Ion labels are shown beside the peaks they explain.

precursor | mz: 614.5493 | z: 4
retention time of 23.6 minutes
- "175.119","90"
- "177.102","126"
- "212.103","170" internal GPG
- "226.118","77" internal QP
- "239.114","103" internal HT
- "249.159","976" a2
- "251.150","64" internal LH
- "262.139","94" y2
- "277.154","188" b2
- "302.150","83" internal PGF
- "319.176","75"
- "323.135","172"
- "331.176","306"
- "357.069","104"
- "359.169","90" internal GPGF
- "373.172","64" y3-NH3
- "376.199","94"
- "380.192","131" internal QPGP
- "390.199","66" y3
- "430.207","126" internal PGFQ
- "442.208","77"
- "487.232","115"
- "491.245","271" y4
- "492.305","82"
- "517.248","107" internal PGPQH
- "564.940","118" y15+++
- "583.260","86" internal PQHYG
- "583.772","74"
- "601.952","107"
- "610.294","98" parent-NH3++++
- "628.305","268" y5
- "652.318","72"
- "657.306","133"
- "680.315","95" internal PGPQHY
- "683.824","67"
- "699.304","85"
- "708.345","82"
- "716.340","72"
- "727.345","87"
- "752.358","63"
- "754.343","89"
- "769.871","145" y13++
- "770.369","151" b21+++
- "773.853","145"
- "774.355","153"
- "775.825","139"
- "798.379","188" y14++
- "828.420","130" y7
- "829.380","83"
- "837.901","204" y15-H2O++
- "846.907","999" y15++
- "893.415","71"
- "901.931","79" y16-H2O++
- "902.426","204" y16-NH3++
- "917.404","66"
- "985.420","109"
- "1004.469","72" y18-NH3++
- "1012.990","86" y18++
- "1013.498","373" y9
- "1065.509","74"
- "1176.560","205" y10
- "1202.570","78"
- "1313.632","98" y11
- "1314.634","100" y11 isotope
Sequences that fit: {"YLGPGFQPGPQHYGQSLHTQDK": "99%"}
Calculated mass: 2454.1717 Da
Share of listed intensity explained: 67%
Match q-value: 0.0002
Observed mass: 2454.168 Da

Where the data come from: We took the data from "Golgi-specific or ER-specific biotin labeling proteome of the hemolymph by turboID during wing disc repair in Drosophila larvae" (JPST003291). Sample: Drosophila melanogaster. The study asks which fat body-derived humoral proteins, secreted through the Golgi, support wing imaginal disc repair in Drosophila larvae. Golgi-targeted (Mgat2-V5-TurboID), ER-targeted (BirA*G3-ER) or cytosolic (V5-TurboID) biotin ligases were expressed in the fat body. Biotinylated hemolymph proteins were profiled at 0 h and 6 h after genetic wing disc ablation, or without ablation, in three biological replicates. Experimental condition: material: larval hemolymph; genotype: fat body Mgat2-V5-TurboID (Golgi-targeted); treatment: wing disc ablation. Proteins were proteolysed with trypsin. Acquisition: HCD on Q Exactive.